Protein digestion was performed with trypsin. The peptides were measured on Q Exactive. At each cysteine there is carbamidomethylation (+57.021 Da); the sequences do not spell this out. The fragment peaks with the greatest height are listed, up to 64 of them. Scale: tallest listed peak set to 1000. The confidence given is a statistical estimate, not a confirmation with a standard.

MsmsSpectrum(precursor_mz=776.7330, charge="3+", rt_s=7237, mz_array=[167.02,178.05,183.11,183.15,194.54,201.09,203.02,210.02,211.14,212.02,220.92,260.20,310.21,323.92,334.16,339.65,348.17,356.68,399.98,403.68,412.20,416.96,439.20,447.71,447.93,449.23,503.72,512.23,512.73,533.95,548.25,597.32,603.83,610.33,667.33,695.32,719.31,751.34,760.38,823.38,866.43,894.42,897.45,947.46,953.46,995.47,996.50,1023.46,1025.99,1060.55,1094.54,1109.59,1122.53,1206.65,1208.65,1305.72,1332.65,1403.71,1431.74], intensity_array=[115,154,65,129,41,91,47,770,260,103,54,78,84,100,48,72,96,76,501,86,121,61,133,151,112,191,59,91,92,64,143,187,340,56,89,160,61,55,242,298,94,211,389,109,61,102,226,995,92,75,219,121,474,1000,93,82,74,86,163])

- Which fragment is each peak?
  internal-PL-CO at 183.15, internal-AE at 201.09, internal-PL at 211.14, y2 at 260.20, internal-VPL at 310.21, b6-NH3 2+ at 339.65, b6 2+ at 348.17, b7-NH3 2+ at 403.68, b7 2+ at 412.20, b8-NH3 2+ at 439.20, b8 2+ at 447.71, y7 2+ at 449.23, b9-NH3 2+ at 503.72, b9 2+ at 512.23, b9 2+ 13C at 512.73, b5 at 548.25, y5 at 597.32, y10 2+ at 603.83, internal-PLVHY at 610.33, a6 at 667.33, b6 at 695.32, y6 at 760.38, b7 at 823.38, b15 2+ at 866.43, b8 at 894.42, y7 at 897.45, b17 2+ at 953.46, a9 at 995.47, b9 at 1023.46, b18-H2O 2+ at 1025.99, a10 at 1094.54, y9 at 1109.59, b10 at 1122.53, y10 at 1206.65, y11 at 1305.72, b12 at 1332.65, b13 at 1431.74

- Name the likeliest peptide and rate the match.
  1. GRYGNFQAEVPLVHYSSYLK, 99%

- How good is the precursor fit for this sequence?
  The calculated m/z comes out at 776.7306, for an error of +3.1 ppm.